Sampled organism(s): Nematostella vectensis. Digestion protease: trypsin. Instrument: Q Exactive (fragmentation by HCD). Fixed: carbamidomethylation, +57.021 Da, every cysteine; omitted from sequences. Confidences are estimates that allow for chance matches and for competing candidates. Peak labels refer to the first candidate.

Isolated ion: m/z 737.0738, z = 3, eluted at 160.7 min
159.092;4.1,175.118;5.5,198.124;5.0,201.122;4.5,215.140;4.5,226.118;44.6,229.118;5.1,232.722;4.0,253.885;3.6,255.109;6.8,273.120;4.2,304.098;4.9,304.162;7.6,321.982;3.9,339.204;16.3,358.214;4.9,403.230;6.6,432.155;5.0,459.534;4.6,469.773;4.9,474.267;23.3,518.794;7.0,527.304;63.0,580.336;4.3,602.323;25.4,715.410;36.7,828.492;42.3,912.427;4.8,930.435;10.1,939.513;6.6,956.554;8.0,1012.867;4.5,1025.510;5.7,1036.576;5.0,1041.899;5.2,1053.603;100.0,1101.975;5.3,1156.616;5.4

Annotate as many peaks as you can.
175.12 [y1], 198.12 [internal PQ-CO], 201.12 [internal DI-CO], 215.14 [internal TL], 226.12 [internal PQ], 229.12 [internal DI], 255.11 [b3-H2O], 273.12 [b3], 304.10 [internal GMD], 304.16 [y2], 339.20 [internal LPQ], 358.21 [y6++], 403.23 [y3], 432.16 [internal QGMD], 469.77 [y8-H2O++], 474.27 [y4], 518.79 [y9-NH3++], 527.30 [y9++], 602.32 [y5], 715.41 [y6], 828.49 [y7], 912.43 [b9-H2O], 930.44 [b9], 956.55 [y8], 1025.51 [b10-H2O], 1036.58 [y9-NH3], 1053.60 [y9], 1156.62 [b11]

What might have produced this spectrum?
GNTLLQGMDILPQLLQAVER 0.99

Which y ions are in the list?
y1, y2, y3, y4, y5, y6, y7, y8 and y9.

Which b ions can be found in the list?
b3, b9 and b11.